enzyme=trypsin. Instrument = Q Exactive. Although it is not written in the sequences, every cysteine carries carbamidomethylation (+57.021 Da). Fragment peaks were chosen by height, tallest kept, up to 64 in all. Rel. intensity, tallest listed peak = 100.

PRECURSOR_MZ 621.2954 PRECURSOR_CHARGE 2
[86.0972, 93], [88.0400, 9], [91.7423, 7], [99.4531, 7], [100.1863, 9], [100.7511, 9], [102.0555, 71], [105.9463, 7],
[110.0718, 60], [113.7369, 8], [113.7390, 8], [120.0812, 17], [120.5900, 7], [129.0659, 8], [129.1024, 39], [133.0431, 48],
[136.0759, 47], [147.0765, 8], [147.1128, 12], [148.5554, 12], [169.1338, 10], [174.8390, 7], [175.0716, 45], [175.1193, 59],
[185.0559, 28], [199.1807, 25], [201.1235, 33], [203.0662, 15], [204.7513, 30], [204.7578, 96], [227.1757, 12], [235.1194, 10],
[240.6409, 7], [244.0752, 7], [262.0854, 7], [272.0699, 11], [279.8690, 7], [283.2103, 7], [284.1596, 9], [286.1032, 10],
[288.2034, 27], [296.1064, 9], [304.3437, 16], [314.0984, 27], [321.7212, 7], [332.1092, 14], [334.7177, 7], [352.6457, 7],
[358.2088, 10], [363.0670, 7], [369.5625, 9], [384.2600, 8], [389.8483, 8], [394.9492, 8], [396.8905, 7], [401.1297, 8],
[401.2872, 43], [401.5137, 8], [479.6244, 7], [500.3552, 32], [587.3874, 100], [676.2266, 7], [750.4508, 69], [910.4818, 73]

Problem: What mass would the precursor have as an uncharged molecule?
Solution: The calculation (m/z − 1.00728) × 2 returns 1240.576 Da.

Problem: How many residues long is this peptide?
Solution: 10 residues.

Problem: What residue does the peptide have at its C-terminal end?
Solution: Arginine, i.e. R.

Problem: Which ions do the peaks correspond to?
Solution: 175.1193: y1, 288.2034: y2, 401.2872: y3, 500.3552: y4, 587.3874: y5, 750.4508: y6, 910.4818: y7, 203.0662: b2, 332.1092: b3, 384.2600: y3-NH3, 185.0559: b2-H2O, 314.0984: b3-H2O, 88.0400: a1, 175.0716: a2, 199.1807: int LL-CO, 227.1757: int LL, 86.0972: imm L/I, 102.0555: imm E, 133.0431: imm C(cam), 136.0759: imm Y

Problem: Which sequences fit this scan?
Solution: DSECYSVLLR
Confidence: confident, 99%

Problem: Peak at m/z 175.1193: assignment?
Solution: m/z 175.1193 is identified as y1, representing the last residue (R), charge 1+.

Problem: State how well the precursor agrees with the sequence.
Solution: Compared with the calculated m/z (621.2952), the error amounts to +0.4 ppm.

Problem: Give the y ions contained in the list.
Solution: y1, y2, y3, y4, y5, y6 and y7.